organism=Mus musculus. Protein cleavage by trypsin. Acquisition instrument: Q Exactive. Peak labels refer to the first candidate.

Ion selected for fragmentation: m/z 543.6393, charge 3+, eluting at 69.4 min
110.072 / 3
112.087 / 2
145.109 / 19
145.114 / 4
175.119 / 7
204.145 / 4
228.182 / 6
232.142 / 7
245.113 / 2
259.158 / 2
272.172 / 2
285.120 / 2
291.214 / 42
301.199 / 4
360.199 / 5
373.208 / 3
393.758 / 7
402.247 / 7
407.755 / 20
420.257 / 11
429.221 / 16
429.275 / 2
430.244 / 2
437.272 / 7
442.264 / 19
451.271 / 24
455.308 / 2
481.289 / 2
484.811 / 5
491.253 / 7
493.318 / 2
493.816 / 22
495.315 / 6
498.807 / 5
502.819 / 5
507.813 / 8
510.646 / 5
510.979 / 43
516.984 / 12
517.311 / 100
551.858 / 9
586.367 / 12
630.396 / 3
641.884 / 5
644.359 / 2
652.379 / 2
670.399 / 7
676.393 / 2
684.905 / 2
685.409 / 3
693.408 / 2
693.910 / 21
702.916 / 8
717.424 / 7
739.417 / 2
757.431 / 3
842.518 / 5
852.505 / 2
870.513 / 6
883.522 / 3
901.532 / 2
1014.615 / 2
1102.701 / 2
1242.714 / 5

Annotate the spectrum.
145.109 (whole tag), 204.145 (a1), 232.142 (b1), 259.158 (y3++), 291.214 (y1), 360.199 (b2), 402.247 (y2-H2O), 407.755 (b5-H3PO4++), 420.257 (y2), 429.221 (b3-H3PO4), 451.271 (b6-H3PO4++), 491.253 (b6-H2O++), 495.315 (y6++), 507.813 (b7-H3PO4++), 510.979 (p-H3PO4+++), 517.311 (y3), 551.858 (y7++), 586.367 (y8-H3PO4++), 630.396 (y4), 717.424 (y5), 901.532 (b6-H3PO4), 1014.615 (b7-H3PO4), 1102.701 (y7)

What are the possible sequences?
(+144.10)-SQS(+79.97)LK(+144.10)SIPEK(+144.10) (confidence 99%)

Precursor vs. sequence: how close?
The error is +3.0 ppm, given a calculated m/z of 543.6377.